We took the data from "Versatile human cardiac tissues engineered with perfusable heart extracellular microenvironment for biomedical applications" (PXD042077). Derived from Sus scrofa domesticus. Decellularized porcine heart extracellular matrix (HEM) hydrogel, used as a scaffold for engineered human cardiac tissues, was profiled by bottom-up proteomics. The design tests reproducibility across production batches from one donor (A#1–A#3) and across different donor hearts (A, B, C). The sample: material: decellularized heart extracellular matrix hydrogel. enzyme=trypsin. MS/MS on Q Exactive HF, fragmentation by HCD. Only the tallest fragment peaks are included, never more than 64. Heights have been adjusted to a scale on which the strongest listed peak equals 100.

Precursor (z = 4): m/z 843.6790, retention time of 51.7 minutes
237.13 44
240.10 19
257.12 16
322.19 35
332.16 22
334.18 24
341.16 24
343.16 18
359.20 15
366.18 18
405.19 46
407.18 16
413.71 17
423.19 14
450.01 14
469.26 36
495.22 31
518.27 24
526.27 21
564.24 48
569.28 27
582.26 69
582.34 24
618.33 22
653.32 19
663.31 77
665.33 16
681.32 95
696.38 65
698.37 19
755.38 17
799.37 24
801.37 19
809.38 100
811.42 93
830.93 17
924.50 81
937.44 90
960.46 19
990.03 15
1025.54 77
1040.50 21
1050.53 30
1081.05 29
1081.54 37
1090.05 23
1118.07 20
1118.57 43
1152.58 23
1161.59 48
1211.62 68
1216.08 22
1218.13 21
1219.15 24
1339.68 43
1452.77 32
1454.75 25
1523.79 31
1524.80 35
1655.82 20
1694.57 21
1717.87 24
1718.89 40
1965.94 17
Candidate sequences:
  HVEESVQQLSGEAFIGHALQWTLDNIFFR, secure
Modifications: none | Mass error: +4.0 ppm | Bond coverage: 22 of 28 | Stretches of unproven order: H1-V2, G11-I15, F28-R29
Fragment matches:
mz,ion
237.13,b2
257.12,internal QQ
322.19,y2
332.16,b6-H2O²⁺
341.16,b6²⁺
343.16,internal LDN
366.18,b3
405.19,b7²⁺
469.26,y3
495.22,b4
564.24,b5-H2O
569.28,b10²⁺
582.26,b5
582.34,y4
653.32,b12-H2O²⁺
663.31,b6-H2O
681.32,b6
696.38,y5
809.38,b7
811.42,y6
830.93,y13²⁺
924.50,y7
937.44,b8
960.46,b18²⁺
1025.54,y8
1050.53,b9
1081.05,b20²⁺
1118.07,y19²⁺
1118.57,y19²⁺ 13C
1152.58,y20-H2O²⁺
1161.59,y20²⁺
1211.62,y9
1216.08,b22-NH3²⁺
1218.13,y21²⁺
1339.68,y10
1452.77,y11
1523.79,y12
1524.80,y12 13C
1717.87,y14
1718.89,y14 13C